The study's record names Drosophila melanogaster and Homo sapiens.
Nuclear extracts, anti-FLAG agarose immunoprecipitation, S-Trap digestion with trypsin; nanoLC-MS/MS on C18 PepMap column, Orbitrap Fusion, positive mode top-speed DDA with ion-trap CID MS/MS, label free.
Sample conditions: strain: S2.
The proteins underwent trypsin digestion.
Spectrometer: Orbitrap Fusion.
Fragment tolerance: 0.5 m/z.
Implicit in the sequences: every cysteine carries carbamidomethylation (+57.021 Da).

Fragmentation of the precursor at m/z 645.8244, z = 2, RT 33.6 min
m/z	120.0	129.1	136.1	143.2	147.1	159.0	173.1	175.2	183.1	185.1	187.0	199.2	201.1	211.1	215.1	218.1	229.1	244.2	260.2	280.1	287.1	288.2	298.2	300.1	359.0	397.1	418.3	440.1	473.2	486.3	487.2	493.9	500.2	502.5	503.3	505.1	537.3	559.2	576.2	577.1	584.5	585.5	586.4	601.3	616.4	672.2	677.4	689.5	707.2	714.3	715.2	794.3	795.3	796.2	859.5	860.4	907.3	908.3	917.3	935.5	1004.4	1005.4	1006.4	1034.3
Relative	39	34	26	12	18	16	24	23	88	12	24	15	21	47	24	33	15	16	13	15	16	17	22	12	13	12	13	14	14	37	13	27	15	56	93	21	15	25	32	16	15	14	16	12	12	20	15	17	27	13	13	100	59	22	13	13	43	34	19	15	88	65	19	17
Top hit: [Acetyl]-MLPLSMASAEAK, near certain, 99%
Modified residues: acetylation on the N-terminus | Formula: C55H95N13O18S2 | Calculated mass: 1289.6359 Da | Precursor mass error: -1.3 ppm | Explained intensity: 36% | Bonds covered: 8 of 11 | From protein: Tumor-supressor protein (l(3)mbt, O76931) | Precursor neutral mass: 1289.634 Da
Peak annotations: y1 at 147.1; y2 at 218.1; y5 at 505.1; y6 at 576.2; y7 at 707.2; y8 at 794.3; y9 at 907.3; y10 at 1004.4; y10^2 at 502.5; b2 at 287.1; b6 at 715.2; y11^2 or y6-NH3 at 559.2; y6 13C at 577.1; y8 13C at 795.3; y10 13C at 1005.4